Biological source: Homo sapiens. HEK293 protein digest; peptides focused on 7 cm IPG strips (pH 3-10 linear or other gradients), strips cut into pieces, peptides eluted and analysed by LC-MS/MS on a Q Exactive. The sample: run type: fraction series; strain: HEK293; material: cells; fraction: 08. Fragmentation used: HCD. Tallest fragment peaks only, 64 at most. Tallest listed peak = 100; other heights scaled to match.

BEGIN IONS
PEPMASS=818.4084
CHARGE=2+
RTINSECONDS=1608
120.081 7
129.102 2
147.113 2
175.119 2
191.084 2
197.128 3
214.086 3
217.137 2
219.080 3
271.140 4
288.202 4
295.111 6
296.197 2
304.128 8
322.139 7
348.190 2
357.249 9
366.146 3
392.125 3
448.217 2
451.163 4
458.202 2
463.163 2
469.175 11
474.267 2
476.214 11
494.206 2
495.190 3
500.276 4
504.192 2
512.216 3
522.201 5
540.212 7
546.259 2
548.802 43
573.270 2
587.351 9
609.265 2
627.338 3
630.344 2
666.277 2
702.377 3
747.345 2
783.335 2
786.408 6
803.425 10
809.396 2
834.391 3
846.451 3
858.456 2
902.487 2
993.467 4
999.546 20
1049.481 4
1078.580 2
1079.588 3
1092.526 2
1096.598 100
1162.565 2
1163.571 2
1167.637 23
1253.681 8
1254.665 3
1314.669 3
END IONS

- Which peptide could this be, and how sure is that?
  1) SSFM[Oxidation]APPVTDLGELR: secure

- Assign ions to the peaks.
  immonium F (120.081) | y1 (175.119) | internal M[Oxidation]A-CO (191.084) | internal PV (197.128) | internal M[Oxidation]A (219.080) | y2 (288.202) | internal FM[Oxidation] (295.111) | b3-H2O (304.128) | b3 (322.139) | internal FM[Oxidation]A (366.146) | b4-H2O (451.163) | b4 (469.175) | y4 (474.267) | b5-CH4SO (476.214) | y9++ (500.276) | a5 (512.216) | b5-H2O (522.201) | b5 (540.212) | y10++ (548.802) | b6-CH4SO (573.270) | y5 (587.351) | y6 (702.377) | parent-CH4SO++ (786.408) | y7 (803.425) | parent-H2O++ (809.396) | y8 (902.487) | y9 (999.546) | y10-H2O (1078.580) | y10 (1096.598) | y11 (1167.637) | y12 (1314.669)

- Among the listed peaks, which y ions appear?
  y1, y2, y4, y5, y6, y7, y8, y9, y10, y11 and y12.